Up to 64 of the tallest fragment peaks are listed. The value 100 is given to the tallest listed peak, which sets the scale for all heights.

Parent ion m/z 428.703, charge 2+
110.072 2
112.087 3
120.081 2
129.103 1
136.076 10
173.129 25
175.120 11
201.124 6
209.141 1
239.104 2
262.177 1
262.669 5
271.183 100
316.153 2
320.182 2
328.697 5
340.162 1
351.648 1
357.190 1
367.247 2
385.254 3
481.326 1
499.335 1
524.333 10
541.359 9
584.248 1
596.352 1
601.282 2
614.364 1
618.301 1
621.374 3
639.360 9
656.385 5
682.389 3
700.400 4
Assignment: not identified
Measured neutral mass: 855.391 Da

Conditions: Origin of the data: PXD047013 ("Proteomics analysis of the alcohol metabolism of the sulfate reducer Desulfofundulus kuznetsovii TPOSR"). This one is from Desulfofundulus sp. TPOSR. Sample details: strain: TPOSR (DSM 110707); genome: GCF_011393055.1; material: cells; treatment: lactate (20 mM) as electron donor; time: mid-exponential phase. Cleaved with trypsin. Fragment spectra were generated by HCD and measured on Orbitrap Exploris 480.